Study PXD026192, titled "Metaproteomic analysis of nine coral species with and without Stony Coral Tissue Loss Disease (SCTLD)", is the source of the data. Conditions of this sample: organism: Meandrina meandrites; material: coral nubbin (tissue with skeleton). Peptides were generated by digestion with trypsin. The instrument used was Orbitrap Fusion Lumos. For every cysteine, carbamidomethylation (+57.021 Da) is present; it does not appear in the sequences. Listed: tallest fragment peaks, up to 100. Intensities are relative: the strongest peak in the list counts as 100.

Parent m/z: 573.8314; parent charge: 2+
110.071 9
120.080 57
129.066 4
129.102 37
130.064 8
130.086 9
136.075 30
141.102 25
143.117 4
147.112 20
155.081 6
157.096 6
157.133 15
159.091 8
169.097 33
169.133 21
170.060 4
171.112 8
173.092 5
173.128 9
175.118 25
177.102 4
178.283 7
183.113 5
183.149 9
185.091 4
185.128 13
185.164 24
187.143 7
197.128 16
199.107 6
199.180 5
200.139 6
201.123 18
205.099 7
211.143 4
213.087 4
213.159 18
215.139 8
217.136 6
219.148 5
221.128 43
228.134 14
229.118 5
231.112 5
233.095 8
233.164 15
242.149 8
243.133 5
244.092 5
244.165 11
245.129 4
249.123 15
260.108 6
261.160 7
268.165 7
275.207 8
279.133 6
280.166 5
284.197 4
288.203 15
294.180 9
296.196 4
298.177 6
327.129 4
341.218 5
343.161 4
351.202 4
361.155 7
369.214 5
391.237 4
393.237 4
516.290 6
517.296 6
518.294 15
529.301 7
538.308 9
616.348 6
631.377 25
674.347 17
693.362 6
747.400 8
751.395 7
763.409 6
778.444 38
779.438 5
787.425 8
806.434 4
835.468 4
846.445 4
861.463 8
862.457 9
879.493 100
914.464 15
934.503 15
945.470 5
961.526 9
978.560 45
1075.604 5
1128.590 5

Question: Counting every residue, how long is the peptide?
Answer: Residue count: 10.

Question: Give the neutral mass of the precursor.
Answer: The calculation (m/z − 1.00728) × 2 returns 1145.648 Da.

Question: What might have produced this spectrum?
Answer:
* APVTFLTELR: 99%

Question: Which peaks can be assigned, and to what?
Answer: imm F (120.080) | a2 (141.102) | b2 (169.097) | y1 (175.118) | b3 (268.165) | PVT-H2O internal (280.166) | y2 (288.203) | PVT internal (298.177) | a4 (341.218) | b4-H2O (351.202) | b4 (369.214) | y4 (518.294) | y9-H2O++ (529.301) | y9++ (538.308) | y5 (631.377) | y6 (778.444) | y7-NH3 (862.457) | y7 (879.493) | y8-NH3 (961.526) | y8 (978.560) | y9 (1075.604)

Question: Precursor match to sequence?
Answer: Error in ppm: +3.3 (calculated m/z 573.8295).

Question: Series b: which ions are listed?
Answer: b2, b3 and b4.